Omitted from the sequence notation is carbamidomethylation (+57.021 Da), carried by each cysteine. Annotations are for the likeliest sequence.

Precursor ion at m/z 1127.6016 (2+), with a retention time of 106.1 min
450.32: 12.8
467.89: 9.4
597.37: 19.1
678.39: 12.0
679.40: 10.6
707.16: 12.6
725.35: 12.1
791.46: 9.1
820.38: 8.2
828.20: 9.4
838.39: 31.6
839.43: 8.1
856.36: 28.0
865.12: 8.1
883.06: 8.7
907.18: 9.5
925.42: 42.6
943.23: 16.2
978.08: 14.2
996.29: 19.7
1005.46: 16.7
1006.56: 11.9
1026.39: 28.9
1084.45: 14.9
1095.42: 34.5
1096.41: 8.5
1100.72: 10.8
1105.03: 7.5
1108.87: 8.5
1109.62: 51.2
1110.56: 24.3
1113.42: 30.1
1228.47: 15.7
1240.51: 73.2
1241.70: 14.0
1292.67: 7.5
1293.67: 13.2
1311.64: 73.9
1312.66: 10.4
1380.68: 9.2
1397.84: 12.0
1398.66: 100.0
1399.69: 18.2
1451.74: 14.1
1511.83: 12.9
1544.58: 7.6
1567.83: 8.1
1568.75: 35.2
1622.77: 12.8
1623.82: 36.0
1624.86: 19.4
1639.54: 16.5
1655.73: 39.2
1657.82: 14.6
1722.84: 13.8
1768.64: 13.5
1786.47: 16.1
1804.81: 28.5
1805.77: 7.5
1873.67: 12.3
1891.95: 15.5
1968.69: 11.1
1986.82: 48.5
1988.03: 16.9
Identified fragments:
450.32	y4
597.37	y5
725.35	b8-H2O
820.38	y7-H2O
838.39	y7
839.43	y7 M+1
856.36	b9
925.42	y8
943.23	b10
996.29	b11-H2O
1026.39	y9
1095.42	b12-H2O
1096.41	b12-H2O M+1
1113.42	b12
1228.47	b13
1240.51	y11
1241.70	y11 M+1
1293.67	y12-H2O
1311.64	y12
1312.66	y12 M+1
1380.68	y13-H2O
1398.66	y13
1399.69	y13 M+1
1511.83	y14
1544.58	b16
1568.75	y15
1655.73	y16
1657.82	b17
1804.81	b18
1805.77	b18 M+1
1891.95	b19
1986.82	b20-H2O
Candidate peptides:
- EGALDLSGLSAVDTSQLFSIPK(+6)	very strong
PTMs: a heavy SILAC label on K22
Molecular formula: C93[13C]6H162N24O35
Calculated mass: 2253.1836 Da
Precursor mass error: +2.3 ppm
Bond coverage: 14 of 21
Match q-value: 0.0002
From protein: Phosphoenolpyruvate carboxykinase [GTP], mitochondrial (Pck2, Q8BH04)
Protein positions: 579-600
Measured neutral mass: 2253.189 Da

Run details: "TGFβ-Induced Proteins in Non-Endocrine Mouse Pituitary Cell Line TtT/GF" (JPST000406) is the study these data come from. Biological source: Mus musculus. The sample: strain: TtT/GF; material: cultured cells; silac mix: vehicle (light) and SB431542 TGFβ receptor I inhibitor (heavy); fraction: fraction 1. Digestion enzyme: trypsin. The measurements were made on LTQ Orbitrap. Fragments were measured at unit resolution, so match them within 0.5 m/z.